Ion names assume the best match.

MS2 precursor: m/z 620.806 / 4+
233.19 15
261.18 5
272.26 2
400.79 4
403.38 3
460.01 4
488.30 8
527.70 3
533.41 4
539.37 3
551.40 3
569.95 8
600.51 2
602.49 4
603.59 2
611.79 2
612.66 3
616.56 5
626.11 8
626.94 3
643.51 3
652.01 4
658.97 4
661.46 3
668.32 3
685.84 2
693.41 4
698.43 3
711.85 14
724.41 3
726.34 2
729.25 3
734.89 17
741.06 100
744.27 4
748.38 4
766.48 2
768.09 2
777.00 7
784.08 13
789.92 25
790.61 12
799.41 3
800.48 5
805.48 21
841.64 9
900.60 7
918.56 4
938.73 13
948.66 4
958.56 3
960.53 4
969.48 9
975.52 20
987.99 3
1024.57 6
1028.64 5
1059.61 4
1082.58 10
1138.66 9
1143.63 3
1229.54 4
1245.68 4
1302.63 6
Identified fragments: 233.19: a2, 261.18: b2, 533.41: y4, 569.95: y10++, 626.11: y16+++ or y11++, 661.46: y5, 711.85: y19+++, 734.89: y20-H2O+++, 741.06: y20+++, 777.00: y14++, 784.08: y21-H2O+++ or y21-NH3+++, 789.92: y21+++, 799.41: b7, 805.48: y7, 841.64: y15++, 918.56: y8, 938.73: y16++, 958.56: y9-NH3, 975.52: y9, 987.99: y17++, 1082.58: b10-H2O, 1138.66: y10, 1229.54: b11
Candidate peptides:
- LFSGTVH[Carbamidomethyl]EGDELYGIGSQKTER, probability 0.75
Measured neutral mass: 2479.195 Da

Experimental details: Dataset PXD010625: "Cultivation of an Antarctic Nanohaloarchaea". Sample details: run type: fraction series; organism: Candidatus Nanohaloarchaeum antarcticus with Halorubrum lacusprofundi (enrichment co-culture); material: cells (whole cell protein extract); extract: SDS-PAGE gel slice, in-gel trypsin digest; fraction: gel slice 95-175 kDa. The proteins had been digested by trypsin. Spectra from Orbitrap Fusion Lumos. Fragment tolerance: 0.5 m/z.